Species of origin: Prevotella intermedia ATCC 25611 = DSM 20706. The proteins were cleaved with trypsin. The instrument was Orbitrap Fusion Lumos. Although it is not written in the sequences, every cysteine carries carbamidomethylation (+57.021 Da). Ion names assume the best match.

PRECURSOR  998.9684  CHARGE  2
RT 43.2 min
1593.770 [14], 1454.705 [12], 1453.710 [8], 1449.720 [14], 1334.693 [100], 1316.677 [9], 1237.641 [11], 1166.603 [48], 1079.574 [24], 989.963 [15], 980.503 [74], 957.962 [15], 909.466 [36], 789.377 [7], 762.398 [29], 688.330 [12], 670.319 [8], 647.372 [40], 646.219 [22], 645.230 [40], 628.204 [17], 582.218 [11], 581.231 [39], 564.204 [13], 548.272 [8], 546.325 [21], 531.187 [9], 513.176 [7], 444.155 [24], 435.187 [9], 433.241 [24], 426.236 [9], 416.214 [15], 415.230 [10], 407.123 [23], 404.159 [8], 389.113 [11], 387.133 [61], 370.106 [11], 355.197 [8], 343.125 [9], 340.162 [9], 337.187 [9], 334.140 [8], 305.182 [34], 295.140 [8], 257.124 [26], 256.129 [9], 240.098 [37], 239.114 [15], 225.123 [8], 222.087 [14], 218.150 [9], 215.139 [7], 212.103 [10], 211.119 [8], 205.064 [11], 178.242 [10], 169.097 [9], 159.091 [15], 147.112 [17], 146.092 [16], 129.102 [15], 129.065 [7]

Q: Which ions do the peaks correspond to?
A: 147.112: y1 +K, 218.150: y2 +A, 305.182: y3 +S, 433.241: y4 +Q, 546.325: y5 +L, 647.372: y6 +T, 762.398: y7 +D, 909.466: y8 +F, 980.503: y9 +A, 1079.574: y10 +V, 1166.603: y11 +S, 1237.641: y12 +A, 1334.693: y13 +P, 1449.720: y14 +D, 1593.770: y16 +GS, 257.124: b2 +QQ, 404.159: b3 +M(+15.99), 129.102: y1-H2O, 415.230: y4-H2O, 416.214: y4-NH3, 1316.677: y13-H2O, 239.114: b2-H2O, 240.098: b2-NH3, 340.162: b3-CH4SO, 387.133: b3-NH3, 444.155: b4-NH3, 531.187: b5-NH3, 645.230: b6-H2O, 646.219: b6-NH3, 989.963: precursor-H2O^2, 169.097: int PA, 205.064: int M(+15.99)G, 215.139: int TL, 256.129: int PAS, 334.140: int AFD, 355.197: int PASV, 407.123: int M(+15.99)GSD, 426.236: int PASVA, 435.187: int AFDT

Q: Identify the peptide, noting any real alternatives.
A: QQM(+15.99)GSDPASVAFDTLQSAK - 99%

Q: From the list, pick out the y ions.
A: y1, y2, y3, y4, y5, y6, y7, y8, y9, y10, y11, y12, y13, y14 and y16.

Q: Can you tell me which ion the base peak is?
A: The ion at m/z 1334.693 is y13, corresponding to the last 13 residues (PASVAFDTLQSAK), charge 1+.